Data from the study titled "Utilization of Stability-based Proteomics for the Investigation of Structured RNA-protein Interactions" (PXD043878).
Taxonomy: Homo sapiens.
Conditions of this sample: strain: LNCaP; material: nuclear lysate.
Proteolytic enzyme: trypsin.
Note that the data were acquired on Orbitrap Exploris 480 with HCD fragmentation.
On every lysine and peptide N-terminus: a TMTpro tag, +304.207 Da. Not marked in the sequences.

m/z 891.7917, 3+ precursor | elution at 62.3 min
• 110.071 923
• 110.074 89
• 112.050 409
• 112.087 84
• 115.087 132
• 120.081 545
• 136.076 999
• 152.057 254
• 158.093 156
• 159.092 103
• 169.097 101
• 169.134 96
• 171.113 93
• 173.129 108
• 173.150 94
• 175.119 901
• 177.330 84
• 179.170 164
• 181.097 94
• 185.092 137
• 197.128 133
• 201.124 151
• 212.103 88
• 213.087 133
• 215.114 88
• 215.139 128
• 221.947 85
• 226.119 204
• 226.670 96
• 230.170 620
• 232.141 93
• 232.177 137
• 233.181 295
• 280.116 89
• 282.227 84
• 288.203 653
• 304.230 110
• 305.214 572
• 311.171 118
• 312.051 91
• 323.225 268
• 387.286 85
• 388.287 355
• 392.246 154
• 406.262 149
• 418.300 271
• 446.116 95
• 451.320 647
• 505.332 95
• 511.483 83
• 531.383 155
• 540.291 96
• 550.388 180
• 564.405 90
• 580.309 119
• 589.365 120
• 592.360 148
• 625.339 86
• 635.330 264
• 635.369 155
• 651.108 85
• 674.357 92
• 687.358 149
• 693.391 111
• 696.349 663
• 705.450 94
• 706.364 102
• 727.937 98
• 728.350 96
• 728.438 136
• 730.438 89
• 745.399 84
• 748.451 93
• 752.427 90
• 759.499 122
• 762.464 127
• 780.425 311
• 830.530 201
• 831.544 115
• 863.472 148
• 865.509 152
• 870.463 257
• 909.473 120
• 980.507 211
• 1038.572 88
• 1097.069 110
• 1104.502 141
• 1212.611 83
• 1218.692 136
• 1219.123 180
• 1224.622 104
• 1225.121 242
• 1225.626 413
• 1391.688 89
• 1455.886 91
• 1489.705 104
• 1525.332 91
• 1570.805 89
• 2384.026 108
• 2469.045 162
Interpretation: SLSLGEVLDGDRM(+15.99)AESLYEIR, 0.99
Modifications: oxidation on M13; Formula: C108[13C]7H190N28[15N]2O40S; Precursor error: -4.5 ppm; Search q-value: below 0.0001; Protein match: Transmembrane 9 superfamily member 1 (TM9SF1, O15321); Position in protein: 76-96; Taxon: Homo sapiens; Neutral mass: 2672.353 Da
Peak identities: R-NH3 immonium (112.09); Y immonium (136.08); y1-NH3 (158.09); y1 (175.12); y2 (288.20); whole tag (305.21); b1 (392.25); b2 (505.33); y4 (580.31); b3 (592.36); y5 (693.39); y12-CH4SO^2 (696.35); b4 (705.45); y12^2 (728.35); b5 (762.46); y6 (780.43); precursor-CH4SO^3 (870.46); y7 (909.47); y8 (980.51); b9 (1218.69); y12-CH4SO (1391.69)